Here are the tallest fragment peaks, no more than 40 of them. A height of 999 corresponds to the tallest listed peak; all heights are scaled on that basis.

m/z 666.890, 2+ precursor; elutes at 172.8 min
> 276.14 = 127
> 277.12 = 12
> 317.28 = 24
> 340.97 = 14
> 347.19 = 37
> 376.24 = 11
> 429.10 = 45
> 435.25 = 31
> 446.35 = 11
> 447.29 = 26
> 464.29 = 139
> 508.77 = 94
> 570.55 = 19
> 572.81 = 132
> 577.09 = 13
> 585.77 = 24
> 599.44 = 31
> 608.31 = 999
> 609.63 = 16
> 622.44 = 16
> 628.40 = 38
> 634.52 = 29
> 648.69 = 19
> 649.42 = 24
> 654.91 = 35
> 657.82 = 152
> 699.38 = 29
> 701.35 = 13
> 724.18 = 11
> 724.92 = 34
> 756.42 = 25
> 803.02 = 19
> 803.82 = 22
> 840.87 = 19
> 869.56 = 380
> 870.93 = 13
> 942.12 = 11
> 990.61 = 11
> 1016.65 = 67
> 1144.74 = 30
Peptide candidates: {"(+229.16)-INLEGIFQAV": "99%"}
Mods: a TMT 6/10/11-plex tag on the N-terminus
Chemical formula: C59[13C]4H102N13[15N]O17
Theoretical neutral mass: 1331.7652 Da
Bond coverage: 5 of 9
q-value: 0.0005
Precursor neutral mass: 1331.765 Da
Termini: one end was not made by the enzyme
Interpreted peaks: y3+ +QAV at 317.28; y4+ +F at 464.29; y6+ +GI at 634.52; b4+ at 699.38; b5+ +G at 756.42; b6+ +I at 869.56; b7+ +F at 1016.65; b8+ +Q at 1144.74; y4-NH3+ at 447.29; prec-H2O++ at 657.82

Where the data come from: Material from Paratrimastix pyriformis was analysed. The sample: material: cells; tmt channels: differential centrifugation subcellular fractions (LOPIT). Enzymatic digestion was performed using trypsin. Instrument and fragmentation method: Orbitrap Fusion, CID. Fragment masses are of low resolution, good to about 0.5 m/z.